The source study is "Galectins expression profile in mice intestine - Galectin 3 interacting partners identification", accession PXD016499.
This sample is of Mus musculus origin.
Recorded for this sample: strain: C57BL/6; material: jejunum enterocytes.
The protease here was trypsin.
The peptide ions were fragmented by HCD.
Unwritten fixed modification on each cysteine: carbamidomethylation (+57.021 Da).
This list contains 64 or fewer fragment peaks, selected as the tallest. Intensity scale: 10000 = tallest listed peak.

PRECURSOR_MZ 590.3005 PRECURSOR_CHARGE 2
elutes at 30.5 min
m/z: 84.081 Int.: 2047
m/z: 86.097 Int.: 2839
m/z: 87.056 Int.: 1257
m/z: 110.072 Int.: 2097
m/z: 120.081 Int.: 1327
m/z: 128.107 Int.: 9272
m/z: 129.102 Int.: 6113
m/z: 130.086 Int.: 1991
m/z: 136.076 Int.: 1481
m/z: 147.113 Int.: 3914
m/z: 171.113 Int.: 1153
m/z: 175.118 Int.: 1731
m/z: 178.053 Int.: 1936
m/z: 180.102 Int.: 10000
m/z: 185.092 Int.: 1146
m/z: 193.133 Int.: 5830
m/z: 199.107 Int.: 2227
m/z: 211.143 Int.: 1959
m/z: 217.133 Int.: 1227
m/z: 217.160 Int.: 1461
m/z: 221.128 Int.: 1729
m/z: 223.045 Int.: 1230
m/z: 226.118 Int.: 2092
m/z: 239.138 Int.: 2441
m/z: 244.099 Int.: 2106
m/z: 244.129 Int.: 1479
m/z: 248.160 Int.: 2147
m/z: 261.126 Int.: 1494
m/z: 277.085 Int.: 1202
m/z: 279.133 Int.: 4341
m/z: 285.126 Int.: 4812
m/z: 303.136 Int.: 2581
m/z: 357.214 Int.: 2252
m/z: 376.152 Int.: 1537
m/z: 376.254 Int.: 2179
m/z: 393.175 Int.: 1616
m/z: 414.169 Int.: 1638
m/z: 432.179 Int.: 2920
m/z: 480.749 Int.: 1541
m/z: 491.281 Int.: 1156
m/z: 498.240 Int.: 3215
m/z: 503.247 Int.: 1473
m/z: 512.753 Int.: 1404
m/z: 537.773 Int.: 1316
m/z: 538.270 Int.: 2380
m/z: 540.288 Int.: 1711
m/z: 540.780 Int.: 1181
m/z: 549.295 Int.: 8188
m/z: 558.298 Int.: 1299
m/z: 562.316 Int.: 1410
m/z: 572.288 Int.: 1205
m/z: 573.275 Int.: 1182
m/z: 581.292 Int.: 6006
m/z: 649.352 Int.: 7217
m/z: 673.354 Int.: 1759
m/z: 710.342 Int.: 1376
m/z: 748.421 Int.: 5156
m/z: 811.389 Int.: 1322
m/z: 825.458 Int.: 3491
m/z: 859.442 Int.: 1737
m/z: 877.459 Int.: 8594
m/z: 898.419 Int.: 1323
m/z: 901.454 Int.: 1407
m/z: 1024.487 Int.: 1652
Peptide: [Acetyl]-LM[Oxidation]EVSADKTK
How sure: 80%
Close rivals: other (confidence 20%)
Marked peaks:
147.113: y1
248.160: y2
376.254: y3
491.281: y4
562.316: y5
649.352: y6
748.421: y7
877.459: y8
1024.487: y9
512.753: y9^2
303.136: b2
432.179: b3
129.102: y1-H2O
130.086: y1-NH3
859.442: y8-H2O
239.138: b2-CH4SO
285.126: b2-H2O
414.169: b3-H2O
128.107: a1
558.298: prec-CH4SO^2
581.292: prec-H2O^2
244.129: internal DK
277.085: internal M[Oxidation]E
376.152: internal M[Oxidation]EV
84.081: immonium K-NH3
86.097: immonium L/I